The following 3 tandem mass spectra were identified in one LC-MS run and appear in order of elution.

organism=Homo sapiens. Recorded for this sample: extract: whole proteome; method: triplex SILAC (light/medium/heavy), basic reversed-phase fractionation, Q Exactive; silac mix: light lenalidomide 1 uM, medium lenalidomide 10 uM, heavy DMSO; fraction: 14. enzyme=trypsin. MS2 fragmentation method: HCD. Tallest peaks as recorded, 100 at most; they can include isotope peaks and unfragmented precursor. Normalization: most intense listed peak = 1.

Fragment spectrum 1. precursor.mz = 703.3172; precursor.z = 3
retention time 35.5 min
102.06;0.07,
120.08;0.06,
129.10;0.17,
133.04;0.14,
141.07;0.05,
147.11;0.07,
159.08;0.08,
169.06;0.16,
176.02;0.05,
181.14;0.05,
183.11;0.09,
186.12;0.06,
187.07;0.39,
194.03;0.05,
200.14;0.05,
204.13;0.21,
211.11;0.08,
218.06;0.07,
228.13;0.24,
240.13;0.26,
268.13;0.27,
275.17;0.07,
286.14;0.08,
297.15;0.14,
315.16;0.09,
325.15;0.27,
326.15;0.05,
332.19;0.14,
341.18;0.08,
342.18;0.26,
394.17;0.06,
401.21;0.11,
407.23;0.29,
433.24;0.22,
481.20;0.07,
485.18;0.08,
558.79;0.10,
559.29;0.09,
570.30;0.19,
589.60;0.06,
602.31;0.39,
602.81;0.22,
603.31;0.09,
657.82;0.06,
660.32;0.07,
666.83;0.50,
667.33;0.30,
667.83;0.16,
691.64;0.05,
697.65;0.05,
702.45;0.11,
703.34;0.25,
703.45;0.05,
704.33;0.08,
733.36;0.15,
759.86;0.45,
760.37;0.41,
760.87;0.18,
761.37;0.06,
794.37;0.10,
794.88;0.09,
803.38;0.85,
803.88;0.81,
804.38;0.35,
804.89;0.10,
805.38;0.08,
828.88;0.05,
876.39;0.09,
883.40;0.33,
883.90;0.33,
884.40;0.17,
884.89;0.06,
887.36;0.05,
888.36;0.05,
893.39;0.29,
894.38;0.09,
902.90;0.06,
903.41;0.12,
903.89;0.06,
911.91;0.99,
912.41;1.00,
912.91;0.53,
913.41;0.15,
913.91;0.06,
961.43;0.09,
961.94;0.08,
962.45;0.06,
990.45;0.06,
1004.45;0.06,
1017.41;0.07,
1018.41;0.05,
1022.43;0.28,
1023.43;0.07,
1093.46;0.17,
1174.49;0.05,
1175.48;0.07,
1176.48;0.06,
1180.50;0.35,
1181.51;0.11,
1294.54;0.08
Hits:
#1 EGVGC[+57.0215]SWESGRAENGVTGAGK 0.99
Modified residues: carbamidomethylation on C5
Source protein: tRNA-splicing endonuclease subunit Sen54 (TSEN54, Q7Z6J9)
Peaks accounted for: 912.41 y18++ isotope, 911.91 y18++, 803.38 y16++, 803.88 y16++ isotope, 912.91 y18++ 2nd isotope, 666.83 y14++, 759.86 y15++, 760.37 y15++ isotope, 602.31 y13++, 187.07 b2, 804.38 y16++ 2nd isotope, 883.40 y17++, 883.90 y17++ isotope, 667.33 y14++ isotope, 268.13 b3-H2O, 325.15 b4-H2O, 433.24 y5, 602.81 y13++ isotope, 204.13 y2, 760.87 y15++ 2nd isotope, 129.10 y1-H2O, 884.40 y17++ 2nd isotope, 667.83 y14++ 2nd isotope, 169.06 b2-H2O, 913.41 y18++ 3rd isotope, 332.19 y4, 133.04 imm C(cam), 794.37 y16-H2O++, 804.89 y16++ 3rd isotope, 558.79 y12++, 315.16 y4-NH3, 794.88 y16-H2O++ isotope, 603.31 y13++ 2nd isotope, 961.43 y19++, 559.29 y12++ isotope, 286.14 b3, 159.08 a2, 485.18 b5-H2O, 218.06 int(GC[+57.0215]), 147.11 y1, 102.06 a1, 275.17 y3, 902.90 y18-H2O++, 884.89 y17++ 3rd isotope, 186.12 y2-H2O, 761.37 y15++ 3rd isotope, 657.82 y14-H2O++, 697.65 parent-NH3+++, 326.15 b4-H2O isotope

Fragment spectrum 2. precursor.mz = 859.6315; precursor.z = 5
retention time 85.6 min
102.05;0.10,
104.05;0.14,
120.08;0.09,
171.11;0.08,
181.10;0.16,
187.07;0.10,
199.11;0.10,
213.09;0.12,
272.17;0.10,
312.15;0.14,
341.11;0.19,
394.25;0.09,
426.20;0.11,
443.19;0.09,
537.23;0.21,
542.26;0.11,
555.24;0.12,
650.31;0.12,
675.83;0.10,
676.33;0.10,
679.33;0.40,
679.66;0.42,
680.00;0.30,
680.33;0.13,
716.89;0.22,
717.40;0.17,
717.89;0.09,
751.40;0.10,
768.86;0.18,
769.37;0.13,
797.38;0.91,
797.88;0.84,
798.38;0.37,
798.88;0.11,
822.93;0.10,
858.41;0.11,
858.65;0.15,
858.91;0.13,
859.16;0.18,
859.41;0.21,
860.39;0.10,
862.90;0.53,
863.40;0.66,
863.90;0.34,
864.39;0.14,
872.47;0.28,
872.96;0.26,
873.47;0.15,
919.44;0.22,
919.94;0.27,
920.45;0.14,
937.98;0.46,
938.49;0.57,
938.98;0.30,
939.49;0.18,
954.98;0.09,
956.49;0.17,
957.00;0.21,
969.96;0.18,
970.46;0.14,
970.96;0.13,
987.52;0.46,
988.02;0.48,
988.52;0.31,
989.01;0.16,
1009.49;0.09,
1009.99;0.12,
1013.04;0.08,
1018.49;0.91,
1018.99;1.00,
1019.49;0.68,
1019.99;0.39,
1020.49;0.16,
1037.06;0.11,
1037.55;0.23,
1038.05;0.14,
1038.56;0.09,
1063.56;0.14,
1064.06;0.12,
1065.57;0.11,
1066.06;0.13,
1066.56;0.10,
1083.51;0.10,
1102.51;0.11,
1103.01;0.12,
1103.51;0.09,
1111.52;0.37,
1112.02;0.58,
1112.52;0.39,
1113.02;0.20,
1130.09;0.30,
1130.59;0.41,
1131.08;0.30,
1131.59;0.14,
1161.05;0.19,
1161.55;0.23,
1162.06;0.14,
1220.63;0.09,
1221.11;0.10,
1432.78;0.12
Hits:
#1 KKSPASTFALSSQVPDVMVVGEPTLMGGEFGDEDERLITR 0.90
Modified residues: none
Source protein: LIM domain-binding protein 1 (LDB1, Q86U70)
Peaks accounted for: 1018.99 y18++ isotope, 797.38 y14++, 1018.49 y18++, 797.88 y14++ isotope, 1019.49 y18++ 2nd isotope, 863.40 y15++ isotope, 1112.02 y20++ isotope, 938.49 b18++ isotope, 862.90 y15++, 988.02 b19++ isotope, 937.98 b18++, 987.52 b19++, 679.66 y18+++ isotope, 1130.59 b22++ isotope, 679.33 y18+++, 1112.52 y20++ 2nd isotope, 1019.99 y18++ 3rd isotope, 1111.52 y20++, 798.38 y14++ 2nd isotope, 863.90 y15++ 2nd isotope, 988.52 b19++ 2nd isotope, 1130.09 b22++, 1131.08 b22++ 2nd isotope, 938.98 b18++ 2nd isotope, 680.00 y18+++ 2nd isotope, 872.47 b17++, 919.94 y16++ isotope, 872.96 b17++ isotope, 1037.55 b20++ isotope, 1161.55 y21++ isotope, 919.44 y16++, 716.89 b14++, 1113.02 y20++ 3rd isotope, 1161.05 y21++, 768.86 y13++, 939.49 b18++ 3rd isotope, 969.96 y17++, 717.40 b14++ isotope, 181.10 int(PT-H2O), 989.01 b19++ 3rd isotope, 873.47 b17++ 2nd isotope, 1131.59 b22++ 3rd isotope, 864.39 y15++ 3rd isotope, 1162.06 y21++ 2nd isotope, 920.45 y16++ 2nd isotope, 1038.05 b20++ 2nd isotope, 970.46 y17++ isotope, 104.05 imm M, 312.15 int(VPD), 769.37 y13++ isotope, 1066.06 b21++ isotope, 680.33 y18+++ 3rd isotope, 970.96 y17++ 2nd isotope, 1432.78 b14, 1009.99 y18-H2O++ isotope, 213.09 int(PD), 1103.01 y20-H2O++ isotope, 1037.06 b20++, 542.26 int(PDVMV), 1065.57 b21++, 798.88 y14++ 3rd isotope, 1102.51 y20-H2O++, 1066.56 b21++ 2nd isotope, 675.83 y11++, 676.33 y11++ isotope, 102.05 imm E, 199.11 int(PT), 187.07 int(GE), 822.93 b16++, 394.25 y6++, 120.08 imm F, 1038.56 b20++ 3rd isotope, 1103.51 y20-H2O++ 2nd isotope, 1009.49 y18-H2O++, 171.11 int(PT-CO)

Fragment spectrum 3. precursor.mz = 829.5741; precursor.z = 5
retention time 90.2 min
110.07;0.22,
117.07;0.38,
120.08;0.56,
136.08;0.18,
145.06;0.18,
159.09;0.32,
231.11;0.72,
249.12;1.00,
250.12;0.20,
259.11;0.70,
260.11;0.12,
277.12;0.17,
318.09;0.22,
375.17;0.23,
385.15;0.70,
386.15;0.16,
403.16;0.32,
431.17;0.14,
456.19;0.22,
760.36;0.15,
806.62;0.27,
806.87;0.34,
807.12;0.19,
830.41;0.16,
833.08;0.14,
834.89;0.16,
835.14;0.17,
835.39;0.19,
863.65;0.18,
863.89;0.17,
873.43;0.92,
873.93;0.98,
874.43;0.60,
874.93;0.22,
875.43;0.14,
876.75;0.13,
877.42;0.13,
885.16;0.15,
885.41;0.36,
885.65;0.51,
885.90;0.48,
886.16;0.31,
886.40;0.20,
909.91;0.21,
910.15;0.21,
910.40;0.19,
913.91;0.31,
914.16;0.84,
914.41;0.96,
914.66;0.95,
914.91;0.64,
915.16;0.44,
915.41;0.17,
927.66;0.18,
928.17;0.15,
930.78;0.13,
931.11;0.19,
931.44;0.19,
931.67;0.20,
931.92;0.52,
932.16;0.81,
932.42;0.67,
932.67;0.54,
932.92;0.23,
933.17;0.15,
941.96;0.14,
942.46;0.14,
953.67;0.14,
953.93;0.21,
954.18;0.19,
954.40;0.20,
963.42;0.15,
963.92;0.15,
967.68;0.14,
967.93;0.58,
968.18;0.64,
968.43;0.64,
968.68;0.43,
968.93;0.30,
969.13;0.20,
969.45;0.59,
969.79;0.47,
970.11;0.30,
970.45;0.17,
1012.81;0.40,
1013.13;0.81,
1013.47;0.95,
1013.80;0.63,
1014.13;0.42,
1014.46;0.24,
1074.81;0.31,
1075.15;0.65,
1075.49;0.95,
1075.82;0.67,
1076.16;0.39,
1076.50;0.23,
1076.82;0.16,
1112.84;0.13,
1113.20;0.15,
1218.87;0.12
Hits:
#1 EFGSADSDLWMDYMKEELNHPLGRPENC[+57.0215]GQIYWR 0.90
Modified residues: carbamidomethylation on C28
Source protein: U3 small nucleolar RNA-associated protein 6 homolog (UTP6, Q9NYH9)
Peaks accounted for: 249.12 a2, 873.93 y14++ isotope, 1075.49 y25+++ 2nd isotope, 1013.47 y24+++ 2nd isotope, 873.43 y14++, 1013.13 y24+++ isotope, 259.11 b2-H2O, 1075.82 y25+++ 3rd isotope, 1075.15 y25+++ isotope, 1013.80 y24+++ 3rd isotope, 874.43 y14++ 2nd isotope, 120.08 imm F, 1012.81 y24+++, 403.16 b4-H2O, 159.09 imm W, 1074.81 y25+++, 110.07 imm H, 318.09 int(DSD), 874.93 y14++ 3rd isotope, 969.13 y23+++, 250.12 a2 isotope, 931.44 y22+++ 2nd isotope, 931.11 y22+++ isotope, 136.08 imm Y, 277.12 b2, 942.46 y15++ isotope, 941.96 y15++, 431.17 int(DSDL), 930.78 y22+++, 260.11 b2-H2O isotope